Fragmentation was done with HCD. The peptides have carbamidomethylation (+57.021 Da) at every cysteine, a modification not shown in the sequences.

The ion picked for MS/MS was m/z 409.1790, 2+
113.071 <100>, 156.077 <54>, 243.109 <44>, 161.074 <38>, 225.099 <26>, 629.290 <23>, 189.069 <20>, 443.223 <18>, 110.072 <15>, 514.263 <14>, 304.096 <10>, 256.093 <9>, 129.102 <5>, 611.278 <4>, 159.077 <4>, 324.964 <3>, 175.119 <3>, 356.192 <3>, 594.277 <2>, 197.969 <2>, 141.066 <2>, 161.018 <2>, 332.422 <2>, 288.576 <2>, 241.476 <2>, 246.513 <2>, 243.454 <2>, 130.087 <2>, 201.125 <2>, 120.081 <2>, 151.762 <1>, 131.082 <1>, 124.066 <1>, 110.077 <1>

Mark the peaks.
y1 +H 156.077; y2 +S 243.109; y3 +L 356.192; y4 +S 443.223; y5 +A 514.263; y6 +D 629.290; b2 +GM 189.069; b3 +D 304.096; y2-H2O 225.099; y6-H2O 611.278; a2 161.074; int(AS-CO) 131.082; int(AS-H2O) 141.066; int(AS) 159.077; int(SL) 201.125; H immonium 110.072

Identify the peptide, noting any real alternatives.
* GMDASLSH, 99%

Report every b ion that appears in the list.
b2 and b3.

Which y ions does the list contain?
y1, y2, y3, y4, y5 and y6.

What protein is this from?
HAUS augmin-like complex subunit 1 (HAUS1, Q96CS2), residues 207 to 214.